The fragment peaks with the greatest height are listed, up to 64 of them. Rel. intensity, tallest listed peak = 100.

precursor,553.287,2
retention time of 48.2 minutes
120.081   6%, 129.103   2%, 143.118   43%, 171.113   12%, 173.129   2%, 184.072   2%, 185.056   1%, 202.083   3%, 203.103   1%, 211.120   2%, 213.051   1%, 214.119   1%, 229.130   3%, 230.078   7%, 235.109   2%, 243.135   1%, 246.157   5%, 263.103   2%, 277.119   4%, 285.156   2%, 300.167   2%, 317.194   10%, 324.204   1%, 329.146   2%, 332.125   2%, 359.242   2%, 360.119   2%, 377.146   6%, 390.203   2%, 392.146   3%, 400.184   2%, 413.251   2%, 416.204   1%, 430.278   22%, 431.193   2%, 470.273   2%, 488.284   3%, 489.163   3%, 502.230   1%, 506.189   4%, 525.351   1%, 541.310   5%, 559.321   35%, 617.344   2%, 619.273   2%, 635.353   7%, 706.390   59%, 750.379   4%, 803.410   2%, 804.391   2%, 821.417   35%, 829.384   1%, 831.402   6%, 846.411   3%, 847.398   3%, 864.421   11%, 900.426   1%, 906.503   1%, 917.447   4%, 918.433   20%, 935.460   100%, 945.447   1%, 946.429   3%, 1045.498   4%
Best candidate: AVNDFELARA - 99%
PTMs: none
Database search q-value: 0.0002
Protein: Peptidyl-prolyl cis-trans isomerase FKBP4 (FKBP4, Q02790)
Location: 365-374
Precursor neutral mass: 1104.559 Da
Identified fragments: 120.081 imm. F; 143.118 a2; 171.113 b2; 202.083 int(ND-CO); 214.119 int(VN); 229.130 y2-NH3; 230.078 int(ND); 235.109 int(DF-CO); 243.135 int(EL); 246.157 y2; 263.103 int(DF); 277.119 int(FE); 285.156 b3; 300.167 y3-NH3; 317.194 y3; 329.146 int(VND); 377.146 int(NDF); 390.203 int(FEL); 392.146 int(DFE); 400.184 b4; 413.251 y4-NH3; 430.278 y4; 470.273 int(ELAR); 506.189 int(NDFE); 541.310 y5-H2O; 559.321 y5; 706.390 y6; 803.410 y7-H2O; 804.391 y7-NH3; 821.417 y7; 917.447 y8-H2O; 918.433 y8-NH3; 935.460 y8

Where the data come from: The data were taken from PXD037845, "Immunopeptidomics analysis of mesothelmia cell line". Species sampled: Homo sapiens. Data were acquired on peptides that had not been treated with a protease. Instrument: Orbitrap Fusion.